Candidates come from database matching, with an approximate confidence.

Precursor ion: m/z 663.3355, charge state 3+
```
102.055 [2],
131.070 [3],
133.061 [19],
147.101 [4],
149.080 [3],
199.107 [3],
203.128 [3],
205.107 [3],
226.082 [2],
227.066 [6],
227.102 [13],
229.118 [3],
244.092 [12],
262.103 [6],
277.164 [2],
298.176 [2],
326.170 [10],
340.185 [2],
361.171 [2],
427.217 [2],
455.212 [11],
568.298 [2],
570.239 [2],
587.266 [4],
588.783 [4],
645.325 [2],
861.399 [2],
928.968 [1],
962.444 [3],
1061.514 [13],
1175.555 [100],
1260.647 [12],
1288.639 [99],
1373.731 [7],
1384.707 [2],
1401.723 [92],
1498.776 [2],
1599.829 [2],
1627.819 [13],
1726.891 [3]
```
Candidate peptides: {"DYHARFATVNILPEVEN": 0.99}
Formula: C89H134N24O28
Theoretical neutral mass: 1986.9799 Da
Mass error: +2.4 ppm
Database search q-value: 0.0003
Neutral mass: 1986.985 Da
Order not fixed by the main ion series: D1-A7
Peaks accounted for: {"1175.555": "b10", "1288.639": "b11", "1401.723": "b12", "133.061": "y1", "227.102": "int(PE)", "1627.819": "b14", "1061.514": "b9", "244.092": "y2-H2O", "1260.647": "a11", "455.212": "int(PEVE)", "326.170": "int(PEV)", "1373.731": "a12", "262.103": "y2", "587.266": "y5", "229.118": "int(EV)", "1726.891": "b15", "199.107": "int(PE-CO)", "962.444": "b8", "861.399": "b7", "340.185": "int(LPE)", "102.055": "immonium E", "1384.707": "b12-NH3", "570.239": "y5-NH3", "1599.829": "a14", "1498.776": "b13", "361.171": "y3"}

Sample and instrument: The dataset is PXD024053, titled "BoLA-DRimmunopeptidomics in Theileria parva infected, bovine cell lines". The sample analysed here came from Bos taurus. The spectra come from peptides that were not subjected to protease digestion.